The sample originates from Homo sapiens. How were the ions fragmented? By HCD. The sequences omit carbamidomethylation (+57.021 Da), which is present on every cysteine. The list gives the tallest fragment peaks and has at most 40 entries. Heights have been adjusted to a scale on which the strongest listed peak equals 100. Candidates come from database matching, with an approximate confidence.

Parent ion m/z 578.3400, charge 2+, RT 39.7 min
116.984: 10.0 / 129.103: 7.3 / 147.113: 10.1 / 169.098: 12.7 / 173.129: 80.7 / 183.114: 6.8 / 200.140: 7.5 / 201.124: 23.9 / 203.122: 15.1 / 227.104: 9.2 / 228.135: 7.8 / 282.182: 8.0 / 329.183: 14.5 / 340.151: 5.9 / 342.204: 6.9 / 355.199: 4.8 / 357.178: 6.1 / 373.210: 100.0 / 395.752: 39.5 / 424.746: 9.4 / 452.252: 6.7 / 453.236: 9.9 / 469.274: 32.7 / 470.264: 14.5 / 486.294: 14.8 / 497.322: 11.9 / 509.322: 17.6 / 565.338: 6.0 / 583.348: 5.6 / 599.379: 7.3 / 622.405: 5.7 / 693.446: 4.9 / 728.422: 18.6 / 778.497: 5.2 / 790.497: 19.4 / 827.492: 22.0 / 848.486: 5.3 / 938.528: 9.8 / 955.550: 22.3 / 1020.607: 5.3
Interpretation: TVQVELIPEK
ID confidence: 0.99
Mods: none
Formula: C52H90N12O17
Theoretical neutral mass: 1154.6547 Da
Bonds covered: 7 of 9
Taxon: Homo sapiens
Observed mass: 1154.665 Da
Interpreted peaks:
116.984: 10.0 <?> / 129.103: 7.3 <y1-H2O> / 147.113: 10.1 <y1> / 169.098: 12.7 <?> / 173.129: 80.7 <a2> / 183.114: 6.8 <b2-H2O> / 200.140: 7.5 <internal VQ-CO> / 201.124: 23.9 <b2> / 203.122: 15.1 <?> / 227.104: 9.2 <internal PE> / 228.135: 7.8 <internal VQ> / 282.182: 8.0 <?> / 329.183: 14.5 <b3> / 340.151: 5.9 <?> / 342.204: 6.9 <internal VEL> / 355.199: 4.8 <y3-H2O> / 357.178: 6.1 <internal QVE> / 373.210: 100.0 <y3> / 395.752: 39.5 <?> / 424.746: 9.4 <?> / 452.252: 6.7 <?> / 453.236: 9.9 <?> / 469.274: 32.7 <?> / 470.264: 14.5 <internal QVEL> / 486.294: 14.8 <y4> / 497.322: 11.9 <?> / 509.322: 17.6 <?> / 565.338: 6.0 <?> / 583.348: 5.6 <?> / 599.379: 7.3 <y5> / 622.405: 5.7 <?> / 693.446: 4.9 <?> / 728.422: 18.6 <y6> / 778.497: 5.2 <?> / 790.497: 19.4 <?> / 827.492: 22.0 <y7> / 848.486: 5.3 <?> / 938.528: 9.8 <y8-NH3> / 955.550: 22.3 <y8> / 1020.607: 5.3 <?>